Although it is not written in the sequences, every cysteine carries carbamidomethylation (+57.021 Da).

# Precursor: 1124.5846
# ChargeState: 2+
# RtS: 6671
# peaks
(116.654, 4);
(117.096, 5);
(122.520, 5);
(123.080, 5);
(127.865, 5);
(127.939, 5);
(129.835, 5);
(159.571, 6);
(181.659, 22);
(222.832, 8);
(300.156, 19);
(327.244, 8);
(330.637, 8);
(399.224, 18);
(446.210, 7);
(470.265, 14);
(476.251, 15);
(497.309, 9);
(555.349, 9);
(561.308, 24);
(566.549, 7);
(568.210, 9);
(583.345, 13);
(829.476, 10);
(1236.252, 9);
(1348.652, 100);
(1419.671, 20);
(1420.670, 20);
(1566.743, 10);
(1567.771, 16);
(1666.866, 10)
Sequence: LADLVAVFAPGGALAQYDETAR
Estimated confidence: 0.90
Mods: none | Molecular formula: C101H158N26O32 | Calculated monoisotopic mass: 2247.1535 Da | Error: +0.5 ppm | Cleavages seen: 6 of 21 | Order not shown by the fragments: L1-D3, L4-A6, P10-D18, E19-R22
Fragment annotation: b3 300.156, int. ADLV 399.224, y4 476.251, a6 555.349, b6 583.345, b8 829.476, y13 1348.652, y14 1419.671, y14+i 1420.670, y15 1566.743

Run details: Organism(s): Mycobacterium tuberculosis H37Rv. Proteolysis: trypsin. Mass spectrometer used: Orbitrap Eclipse.